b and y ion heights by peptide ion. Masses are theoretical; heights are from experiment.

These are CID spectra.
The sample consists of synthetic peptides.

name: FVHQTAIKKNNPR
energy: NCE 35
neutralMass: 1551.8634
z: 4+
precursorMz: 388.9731
m_z: [175.119, 247.144, 272.172, 290.515, 307.158, 314.680, 347.877, 351.878, 378.727, 435.269, 436.249, 463.266, 469.272, 470.788, 500.258, 512.262, 521.312, 585.341, 628.353]
I: [2, 3, 2, 1, 1, 2, 2, 4, 8, 9, 100, 4, 22, 7, 2, 2, 3, 4, 1]
label: ["y1+", "b2+", "y2+", "y7+++", "b5++", "y5++", "y9+++", "b9+++", "y6++", "y7++", "y11+++", "b8++", "y12+++", "y8++", "y4+", "b4+", "y9++", "y10++", "y5+"]

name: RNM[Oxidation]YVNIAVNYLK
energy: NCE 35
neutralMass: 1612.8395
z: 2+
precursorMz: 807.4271
m_z: [423.260, 454.226, 489.745, 537.303, 539.279, 596.301, 636.372, 677.832, 680.318, 707.409, 794.361, 907.445, 934.536, 978.483, 1077.551, 1191.594, 1354.657, 1467.741]
I: [14, 21, 29, 36, 21, 7, 14, 100, 14, 21, 21, 36, 7, 43, 57, 36, 29, 29]
label: ["y3+", "b7++", "b8++", "y4+", "b9++", "b10++", "y5+", "b11++", "b5+", "y6+", "b6+", "b7+", "y8+", "b8+", "b9+", "b10+", "b11+", "b12+"]

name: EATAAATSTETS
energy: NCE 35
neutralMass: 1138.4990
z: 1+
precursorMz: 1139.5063
m_z: [515.246, 616.294, 625.268, 696.305, 703.326, 767.342, 804.373, 838.379, 933.416, 939.427, 1034.464]
I: [3, 21, 11, 7, 18, 8, 6, 6, 63, 13, 100]
label: ["b6+", "b7+", "y6+", "y7+", "b8+", "y8+", "b9+", "y9+", "b10+", "y10+", "b11+"]

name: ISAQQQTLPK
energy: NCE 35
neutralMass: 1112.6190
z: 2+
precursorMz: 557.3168
m_z: [201.123, 244.166, 272.160, 293.682, 357.250, 400.219, 421.740, 457.259, 458.297, 500.775, 528.278, 586.356, 656.336, 714.414, 757.384, 842.473, 870.468, 913.510, 967.521, 1000.542]
I: [13, 83, 6, 4, 28, 19, 15, 72, 30, 81, 100, 28, 21, 72, 23, 30, 79, 36, 9, 17]
label: ["b2+", "y2+", "b3+", "y5++", "y3+", "b4+", "y7++", "y8++", "y4+", "y9++", "b5+", "y5+", "b6+", "y6+", "b7+", "y7+", "b8+", "y8+", "b9+", "y9+"]

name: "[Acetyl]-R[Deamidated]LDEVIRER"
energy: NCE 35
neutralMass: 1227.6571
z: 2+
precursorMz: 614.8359
m_z: [175.119, 200.103, 287.177, 304.162, 313.187, 328.666, 336.711, 385.208, 401.233, 458.746, 460.263, 463.259, 515.288, 527.780, 557.257, 573.347, 656.325, 672.415, 801.458, 916.485, 925.510, 1029.569, 1054.553]
I: [3, 2, 3, 5, 1, 2, 8, 5, 100, 9, 2, 1, 26, 2, 6, 4, 4, 4, 8, 4, 3, 4, 13]
label: ["y1+", "b1+", "y4++", "y2+", "b2+", "b5++", "y5++", "b6++", "y6++", "y7++", "y3+", "b7++", "y8++", "b8++", "b4+", "y4+", "b5+", "y5+", "y6+", "y7+", "b7+", "y8+", "b8+"]

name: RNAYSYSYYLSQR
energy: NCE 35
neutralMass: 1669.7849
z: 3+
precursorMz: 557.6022
m_z: [175.119, 252.150, 271.151, 296.646, 303.178, 333.682, 342.188, 378.177, 390.210, 415.214, 421.693, 458.730, 503.294, 505.252, 540.261, 583.777, 584.757, 592.284, 641.299, 666.357, 684.815, 748.844, 755.347, 757.849, 829.420, 842.379, 916.452, 1005.442, 1168.506]
I: [6, 3, 3, 1, 23, 17, 1, 2, 100, 17, 11, 14, 92, 6, 22, 2, 81, 4, 97, 67, 36, 10, 15, 2, 12, 16, 5, 24, 7]
label: ["y1+", "y4++", "b2+", "b5++", "y2+", "y5++", "b3+", "b6++", "y3+", "y6++", "b7++", "y7++", "y4+", "b4+", "y8++", "y9++", "b9++", "b5+", "b10++", "y5+", "b11++", "b12++", "b6+", "y12++", "y6+", "b7+", "y7+", "b8+", "b9+"]

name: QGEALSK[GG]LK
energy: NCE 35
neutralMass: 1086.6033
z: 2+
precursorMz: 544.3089
m_z: [186.087, 260.197, 315.130, 386.167, 387.248, 451.769, 480.280, 499.251, 502.335, 586.283, 589.367, 702.451, 773.488, 828.421, 902.531, 941.505, 959.552]
I: [2, 10, 7, 3, 5, 2, 2, 7, 19, 1, 100, 24, 23, 2, 4, 6, 2]
label: ["b2+", "y2+", "b3+", "b4+", "y6++", "y7++", "y8++", "b5+", "y3+", "b6+", "y4+", "y5+", "y6+", "b7+", "y7+", "b8+", "y8+"]

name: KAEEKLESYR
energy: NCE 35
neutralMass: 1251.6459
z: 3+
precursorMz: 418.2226
m_z: [175.119, 329.182, 334.174, 338.182, 350.205, 398.222, 425.214, 458.225, 462.743, 527.264, 554.257, 562.783, 586.320, 667.341]
I: [2, 2, 7, 2, 3, 4, 15, 2, 7, 7, 20, 100, 6, 8]
label: ["y1+", "b3+", "y5++", "y2+", "b6++", "y6++", "y3+", "b4+", "y7++", "y8++", "y4+", "y9++", "b5+", "y5+"]